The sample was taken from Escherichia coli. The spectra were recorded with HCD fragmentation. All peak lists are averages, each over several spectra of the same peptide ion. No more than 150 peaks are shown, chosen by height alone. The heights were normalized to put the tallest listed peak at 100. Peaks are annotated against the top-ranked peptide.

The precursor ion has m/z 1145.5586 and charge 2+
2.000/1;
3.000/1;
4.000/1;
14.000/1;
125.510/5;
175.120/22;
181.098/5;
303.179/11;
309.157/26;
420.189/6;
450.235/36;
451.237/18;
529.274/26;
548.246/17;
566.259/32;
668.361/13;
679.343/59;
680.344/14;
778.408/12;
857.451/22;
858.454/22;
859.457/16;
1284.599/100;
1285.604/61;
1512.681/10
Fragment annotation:
m/z 175.120: y1
m/z 303.179: y2
m/z 309.157: a3
m/z 420.189: b4-H2O
m/z 529.274: y4
m/z 548.246: b5-H2O
m/z 566.259: b5
m/z 668.361: PTQLVE internal
m/z 679.343: b6
m/z 680.344: b6 isotope
m/z 778.408: b7
m/z 1284.599: y10
m/z 1285.604: y10 isotope
Putative peptide: Q[Gln->pyro-Glu]QPTQLVEVPWNEQTPEQR
Match probability: 0.90
Mods: cyclisation to pyroglutamate on Q1; Formula: C100H152N28O34; Monoisotopic mass: 2289.1026 Da; Residues whose order the peaks leave open: Q1-Q5, E8-V9, P10-T15, P16-E17